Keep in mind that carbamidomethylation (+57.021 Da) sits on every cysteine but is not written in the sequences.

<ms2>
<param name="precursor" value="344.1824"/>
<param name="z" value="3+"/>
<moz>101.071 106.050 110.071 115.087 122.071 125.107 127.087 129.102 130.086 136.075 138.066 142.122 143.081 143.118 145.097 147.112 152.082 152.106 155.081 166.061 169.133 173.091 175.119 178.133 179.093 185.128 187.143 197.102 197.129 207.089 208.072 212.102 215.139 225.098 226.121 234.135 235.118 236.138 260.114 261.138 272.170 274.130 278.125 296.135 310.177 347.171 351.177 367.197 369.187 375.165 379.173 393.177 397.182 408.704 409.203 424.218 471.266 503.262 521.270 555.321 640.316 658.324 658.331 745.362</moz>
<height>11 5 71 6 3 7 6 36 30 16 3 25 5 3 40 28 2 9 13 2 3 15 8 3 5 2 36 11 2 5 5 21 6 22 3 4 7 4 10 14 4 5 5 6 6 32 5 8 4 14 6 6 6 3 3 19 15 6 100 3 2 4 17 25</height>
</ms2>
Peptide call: LTASHPGGYK (prob. 0.99)
Calculated mass: 1029.5243 Da
Explained intensity: 73%
Neutral mass: 1029.525 Da
Order not shown by the fragments: L1-T2
Fragment ions: 110.07 imm. H, 127.09 int(PG-CO), 129.10 y1-H2O, 130.09 y1-NH3, 136.08 imm. Y, 145.10 int(TA-CO), 147.11 y1, 155.08 int(PG), 173.09 int(TA), 187.14 a2, 197.10 int(SH-CO), 197.13 b2-H2O, 207.09 int(SH-H2O), 212.10 int(PGG), 215.14 b2, 225.10 int(SH), 235.12 int(HP), 261.14 y5^2, 278.13 int(ASH-H2O), 296.14 int(ASH), 310.18 y2, 367.20 y3, 375.17 int(PGGY), 379.17 int(SHPG), 397.18 int(TASH), 408.70 y8^2, 424.22 y4, 521.27 y5, 658.33 y6, 745.36 y7

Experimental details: Proteins were digested with trypsin. Recorded on Q Exactive. These are deconvoluted peaks, so an ion of higher charge, the precursor included, can appear at its 1+ m/z.